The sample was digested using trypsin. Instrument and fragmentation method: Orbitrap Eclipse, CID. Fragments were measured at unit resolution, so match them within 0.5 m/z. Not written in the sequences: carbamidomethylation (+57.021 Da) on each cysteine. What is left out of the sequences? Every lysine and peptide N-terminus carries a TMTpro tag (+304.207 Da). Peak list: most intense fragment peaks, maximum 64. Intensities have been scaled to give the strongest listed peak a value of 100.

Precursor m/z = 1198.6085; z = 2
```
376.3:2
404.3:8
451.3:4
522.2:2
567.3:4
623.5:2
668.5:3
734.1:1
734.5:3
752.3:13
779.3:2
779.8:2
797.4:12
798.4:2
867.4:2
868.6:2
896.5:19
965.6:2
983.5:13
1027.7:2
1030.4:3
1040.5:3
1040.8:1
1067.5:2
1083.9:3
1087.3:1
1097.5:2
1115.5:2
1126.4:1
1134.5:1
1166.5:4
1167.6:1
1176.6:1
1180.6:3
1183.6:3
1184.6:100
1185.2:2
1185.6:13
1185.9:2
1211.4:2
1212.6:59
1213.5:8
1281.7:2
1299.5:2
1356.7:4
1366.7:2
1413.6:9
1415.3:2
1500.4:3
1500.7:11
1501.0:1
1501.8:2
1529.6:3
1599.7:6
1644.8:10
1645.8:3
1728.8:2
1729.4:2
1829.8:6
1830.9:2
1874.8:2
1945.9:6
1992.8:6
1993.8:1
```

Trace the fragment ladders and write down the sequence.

Precursor m/z = 1198.6085, charge = 2+, neutral mass = 2395.202 Da.

y series, read from the C-terminus, beginning at water plus a proton (19.018):
y1 451.3: +432.3 = K(+304.21)
y2 522.2: +70.9 = A
y3 623.5: +101.3 = T
y4 752.3: +128.8 = E
y5 867.4: +115.1 = D
y6 1030.4: +163.0 = Y
y8 1184.6: +154.2 = a gap that could be G + P
y9 1299.5: +114.9 = D
y10 1356.7: +57.2 = G
y11 1413.6: +56.9 = G
y12 1500.7: +87.1 = S
y13 1599.7: +99.0 = V
y14 1728.8: +129.1 = E
y15 1829.8: +101.0 = T
y16 1992.8: +163.0 = Y
From the last y ion up to MH+: 403.4 = V with the terminal +304.21

b series | from N-terminus | start H+ (1.007):
b1 404.3: +403.3 = V with the terminal +304.21
b2 567.3: +163.0 = Y
b3 668.5: +101.2 = T
b4 797.4: +128.9 = E
b5 896.5: +99.1 = V
b6 983.5: +87.0 = S
b7 1040.5: +57.0 = G
b9 1212.6: +172.1 = a gap that could be A + T, or D + G
b11 1366.7: +154.1 = a gap that could be G + P
b13 1644.8: +278.1 = a gap that could be D + Y, or F + M, or M + M(+15.99)
b15 1874.8: +230.0 = a gap that could be D + D, or E + T, or M + V
b16 1945.9: +71.1 = A
Last b ion to whole peptide (MH+, less water): 432.3 = K(+304.21)

Together the steps give VYTEVSGGD<154.1>YDETAK, with each open stretch written as its mass.

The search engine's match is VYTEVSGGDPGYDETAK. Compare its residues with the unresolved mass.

154.1 Da is PG, whose residues add up to 154.074.
Peptide mass: 2395.204 Da (calculated).

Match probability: 0.99
Assignments: y1 at 451.3; y2 at 522.2; y3 at 623.5; y4 at 752.3; y5 at 867.4; y6 at 1030.4; y8 at 1184.6; y9 at 1299.5; y10 at 1356.7; y11 at 1413.6; y12 at 1500.7; y13 at 1599.7; y14 at 1728.8; y15 at 1829.8; y16 at 1992.8; b1 at 404.3; b2 at 567.3; b3 at 668.5; b4 at 797.4; b5 at 896.5; b6 at 983.5; b7 at 1040.5; b9 at 1212.6; b11 at 1366.7; b13 at 1644.8; b15 at 1874.8; b16 at 1945.9; y4-H2O at 734.5; y8-H2O at 1166.5; b6-H2O at 965.6; b4 13C at 798.4; b9 13C at 1213.5; b13 13C at 1645.8; y15 13C at 1830.9; y16 13C at 1993.8